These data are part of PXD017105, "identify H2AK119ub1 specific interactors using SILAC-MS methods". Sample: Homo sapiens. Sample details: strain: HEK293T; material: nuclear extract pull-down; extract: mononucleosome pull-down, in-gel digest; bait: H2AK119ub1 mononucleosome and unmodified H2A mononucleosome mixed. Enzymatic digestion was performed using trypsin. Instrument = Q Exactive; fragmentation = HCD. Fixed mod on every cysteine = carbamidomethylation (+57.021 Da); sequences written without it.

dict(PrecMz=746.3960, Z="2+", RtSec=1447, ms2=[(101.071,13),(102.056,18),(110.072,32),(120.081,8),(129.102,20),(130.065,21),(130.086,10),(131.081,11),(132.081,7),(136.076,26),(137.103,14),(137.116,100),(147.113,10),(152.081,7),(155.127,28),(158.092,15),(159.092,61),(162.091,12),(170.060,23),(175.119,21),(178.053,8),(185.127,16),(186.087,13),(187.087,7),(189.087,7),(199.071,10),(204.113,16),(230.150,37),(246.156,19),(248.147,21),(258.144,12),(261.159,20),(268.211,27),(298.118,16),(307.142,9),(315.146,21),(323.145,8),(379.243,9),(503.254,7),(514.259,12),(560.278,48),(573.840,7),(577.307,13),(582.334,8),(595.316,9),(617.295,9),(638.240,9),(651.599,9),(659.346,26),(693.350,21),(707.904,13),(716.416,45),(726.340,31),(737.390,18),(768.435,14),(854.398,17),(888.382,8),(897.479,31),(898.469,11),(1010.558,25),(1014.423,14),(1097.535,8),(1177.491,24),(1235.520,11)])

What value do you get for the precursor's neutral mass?
1490.777 Da, the result of (m/z minus 1.00728) times 2.

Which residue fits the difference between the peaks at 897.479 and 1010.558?
The observed gap, 113.079, agrees with the residue mass of leucine or isoleucine (L/I), 113.084.

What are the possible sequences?
ESEK[Label:13C(6)15N(2)]LESVNAELK[Label:13C(6)15N(2)], probability 99%

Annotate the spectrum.
155.127 is y1 +K[Label:13C(6)15N(2)], 268.211 is y2 +L, 582.334 is y5 +NAE, 768.435 is y7 +SV, 897.479 is y8 +E, 1010.558 is y9 +L, 573.840 is y10++ +K[Label:13C(6)15N(2)], 595.316 is b5, 137.116 is y1-H2O, 379.243 is y3-H2O, 199.071 is b2-H2O, 577.307 is b5-H2O, 102.056 is a1, 189.087 is a2, 737.390 is parent-H2O++

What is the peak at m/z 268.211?
Peak m/z 268.211 -> y2: the last 2 residues (LK), charge 1+.

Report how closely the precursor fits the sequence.
-1.6 ppm, based on a calculated m/z of 746.3972.

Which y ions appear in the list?
y1, y2, y5, y7, y8, y9 and y10.

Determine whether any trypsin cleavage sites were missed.
Count: 0.